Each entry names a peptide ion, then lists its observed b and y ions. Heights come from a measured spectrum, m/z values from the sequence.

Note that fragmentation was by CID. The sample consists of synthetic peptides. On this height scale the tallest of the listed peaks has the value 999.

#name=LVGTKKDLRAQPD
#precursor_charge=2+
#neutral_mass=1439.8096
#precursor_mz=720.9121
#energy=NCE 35
# Ion m/z;rel_int;Annotation
231.0975;59;y_2
270.1812;36;b_3
359.1561;12;y_3
371.2289;59;b_4
371.7265;36;b_7(2+)
471.7538;24;y_8(2+)
499.3239;24;b_5
506.3191;24;b_9(2+)
535.8013;285;y_9(2+)
541.8376;36;b_10(2+)
586.2944;119;y_5
605.8669;892;b_11(2+)
614.8359;369;y_11(2+)
627.4188;166;b_6
654.3933;214;b_12(2+)
664.3701;285;y_12(2+)
699.3784;999;y_6
742.4457;285;b_7
814.4053;309;y_7
855.5298;36;b_8
942.5003;357;y_8
1011.6309;71;b_9
1070.5953;131;y_9
1082.6681;48;b_10
1171.6429;24;y_10
1210.7267;155;b_11
1228.6644;83;y_11
//

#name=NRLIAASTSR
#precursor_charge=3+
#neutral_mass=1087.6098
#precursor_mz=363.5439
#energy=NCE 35
# Ion m/z;rel_int;Annotation
175.1190;272;y_1
225.6190;272;y_4(2+)
249.1634;272;b_4(2+)
261.1375;272;y_5(2+)
262.1510;182;y_2
271.1513;363;b_2
284.6819;636;b_5(2+)
296.6561;182;y_6(2+)
320.2005;999;b_6(2+)
384.2354;545;b_3
414.2403;363;b_8(2+)
450.2307;818;y_4
487.7907;182;y_9(2+)
497.3195;818;b_4
521.2678;272;y_5
568.3566;545;b_5
592.3049;182;y_6
639.3937;182;b_6
//

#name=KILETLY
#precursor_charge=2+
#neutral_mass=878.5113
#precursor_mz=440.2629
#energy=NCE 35
# Ion m/z;rel_int;Annotation
182.0812;450;y_1
242.1863;20;b_2
295.1652;40;y_2
349.7260;30;b_6(2+)
355.2704;100;b_3
396.2129;90;y_3
484.3130;120;b_4
525.2555;110;y_4
585.3607;70;b_5
638.3396;40;y_5
698.4447;999;b_6
//

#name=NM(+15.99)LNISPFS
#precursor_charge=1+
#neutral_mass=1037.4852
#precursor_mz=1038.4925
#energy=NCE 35
# Ion m/z;rel_int;Annotation
350.1711;90;y_3
375.1697;100;b_3
437.2031;110;y_4
489.2126;330;b_4
550.2871;20;y_5
602.2966;909;b_5
664.3301;110;y_6
689.3287;999;b_6
777.4141;170;y_7
786.3815;50;b_7
924.4495;50;y_8
933.4499;410;b_8
//

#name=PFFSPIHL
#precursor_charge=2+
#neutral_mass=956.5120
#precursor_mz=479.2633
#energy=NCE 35
# Ion m/z;rel_int;Annotation
245.1284;430;b_2
269.1608;170;y_2
357.2027;30;y_6(2+)
382.2449;30;y_3
392.1969;180;b_3
413.7159;559;b_7(2+)
430.7369;20;y_7(2+)
566.3297;270;y_5
576.2817;20;b_5
689.3657;140;b_6
713.3981;999;y_6
826.4246;30;b_7
860.4665;130;y_7
//

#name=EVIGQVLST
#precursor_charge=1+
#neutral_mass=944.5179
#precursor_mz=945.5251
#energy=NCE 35
# Ion m/z;rel_int;Annotation
342.2024;50;b_3
399.2238;20;b_4
419.2500;20;y_4
527.2824;180;b_5
547.3086;20;y_5
604.3301;80;y_6
626.3508;729;b_6
717.4141;280;y_7
739.4349;999;b_7
826.4669;719;b_8
//

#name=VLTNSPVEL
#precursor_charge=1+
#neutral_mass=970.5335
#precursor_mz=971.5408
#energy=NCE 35
# Ion m/z;rel_int;Annotation
457.2657;999;y_4
515.2824;101;b_5
544.2977;329;y_5
658.3406;202;y_6
711.4036;354;b_7
759.3883;569;y_7
840.4462;860;b_8
872.4724;51;y_8
//

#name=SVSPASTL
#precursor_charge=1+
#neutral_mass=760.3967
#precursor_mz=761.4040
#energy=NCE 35
# Ion m/z;rel_int;Annotation
442.2296;70;b_5
488.2715;999;y_5
529.2617;90;b_6
575.3035;440;y_6
630.3093;170;b_7
//

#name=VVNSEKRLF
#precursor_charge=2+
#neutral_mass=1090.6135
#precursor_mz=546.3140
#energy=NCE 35
# Ion m/z;rel_int;Annotation
166.0863;40;y_1
199.1441;140;b_2
279.1703;30;y_2
313.1870;150;b_3
329.1819;20;b_6(2+)
390.2242;90;y_6(2+)
400.2191;60;b_4
407.2325;80;b_7(2+)
435.2714;200;y_3
447.2456;999;y_7(2+)
463.7745;500;b_8(2+)
496.7798;569;y_8(2+)
529.2617;300;b_5
563.3664;450;y_4
657.3566;20;b_6
692.4090;260;y_5
779.4410;260;y_6
813.4577;50;b_7
893.4839;549;y_7
926.5418;40;b_8
992.5524;10;y_8
//